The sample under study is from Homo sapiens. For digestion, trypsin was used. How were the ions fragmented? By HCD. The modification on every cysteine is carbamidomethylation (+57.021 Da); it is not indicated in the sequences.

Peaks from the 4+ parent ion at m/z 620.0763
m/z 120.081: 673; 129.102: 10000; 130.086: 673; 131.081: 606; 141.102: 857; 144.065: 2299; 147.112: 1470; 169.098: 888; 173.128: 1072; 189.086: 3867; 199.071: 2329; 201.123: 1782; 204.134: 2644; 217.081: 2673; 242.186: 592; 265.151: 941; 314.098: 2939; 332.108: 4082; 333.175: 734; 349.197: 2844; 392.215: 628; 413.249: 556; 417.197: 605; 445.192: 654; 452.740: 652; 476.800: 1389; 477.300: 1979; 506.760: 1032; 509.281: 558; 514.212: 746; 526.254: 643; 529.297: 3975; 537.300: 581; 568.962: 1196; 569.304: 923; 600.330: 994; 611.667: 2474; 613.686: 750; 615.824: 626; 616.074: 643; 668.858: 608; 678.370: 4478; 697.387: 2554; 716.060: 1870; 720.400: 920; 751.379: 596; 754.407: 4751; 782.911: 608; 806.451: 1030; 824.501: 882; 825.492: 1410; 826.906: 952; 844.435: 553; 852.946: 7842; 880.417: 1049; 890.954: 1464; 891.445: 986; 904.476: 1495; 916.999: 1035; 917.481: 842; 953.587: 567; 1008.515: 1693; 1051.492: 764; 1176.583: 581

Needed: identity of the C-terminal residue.
That is lysine (K).

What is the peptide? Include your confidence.
DTDISIKPEGVREPDKPAPVEGK 99%

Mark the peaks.
y(1)-H2O = 129.10, y(1)-NH3 = 130.09, internal PA-CO = 141.10, y(1) = 147.11, internal PA = 169.10, internal IS-CO = 173.13, a(2) = 189.09, b(2)-H2O = 199.07, internal IS = 201.12, y(2) = 204.13, b(2) = 217.08, internal IK = 242.19, y(5)++ = 265.15, b(3)-H2O = 314.10, b(3) = 332.11, y(3) = 333.18, y(7)++ = 349.20, y(8)++ = 413.25, a(4) = 417.20, b(4) = 445.19, b(5)-H2O = 514.21, y(5) = 529.30, y(20)++++ = 537.30, y(16)+++ = 568.96, y(6) = 600.33, y(17)+++ = 611.67, p-NH3++++ = 615.82, p-NH3++++ 13C = 616.07, y(19)+++ = 678.37, y(7) = 697.39, y(20)+++ = 716.06, y(21)+++ = 754.41, b(15)++ = 826.91, y(16)-NH3++ = 844.44, y(16)++ = 852.95, b(16)++ = 890.95, y(17)++ = 917.00